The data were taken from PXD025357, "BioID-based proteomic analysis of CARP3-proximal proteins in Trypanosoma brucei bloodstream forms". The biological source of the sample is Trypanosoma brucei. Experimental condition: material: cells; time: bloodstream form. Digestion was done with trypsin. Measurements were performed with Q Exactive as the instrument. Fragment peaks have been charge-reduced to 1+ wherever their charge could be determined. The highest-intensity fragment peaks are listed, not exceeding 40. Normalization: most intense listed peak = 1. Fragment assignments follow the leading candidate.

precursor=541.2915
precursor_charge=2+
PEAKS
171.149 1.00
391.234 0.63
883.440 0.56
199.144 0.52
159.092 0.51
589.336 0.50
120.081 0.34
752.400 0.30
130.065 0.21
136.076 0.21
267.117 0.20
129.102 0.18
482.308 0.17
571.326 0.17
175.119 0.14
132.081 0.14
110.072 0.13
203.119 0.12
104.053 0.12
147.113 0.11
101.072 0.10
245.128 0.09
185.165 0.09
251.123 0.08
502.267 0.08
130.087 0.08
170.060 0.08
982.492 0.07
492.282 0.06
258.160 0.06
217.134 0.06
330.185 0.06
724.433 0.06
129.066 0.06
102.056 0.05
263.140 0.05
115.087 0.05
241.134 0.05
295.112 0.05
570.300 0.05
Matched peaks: y1 147.113; y3 391.234; y4 492.282; y5 589.336; y6 752.400; y7 883.440; b2 199.144; b3 330.185; y1-H2O 129.102; y1-NH3 130.087; y5-H2O 571.326; a2 171.149; int. PF-CO 217.134; int. PF 245.128; int. MY-CO 267.117; int. MY 295.112; Imm-M 104.053; Imm-F 120.081; Imm-Y 136.076
Best candidate: VVMYPTPFK
Match confidence: confident
PTMs: none
Chemical formula: C53H80N10O12S
Backbone bonds with an ion: 6 of 8
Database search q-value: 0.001
From protein: Acetyl-CoA carboxylase, putative (Tb08.10K10.720, Q57YR7)
Position in protein: 1174-1182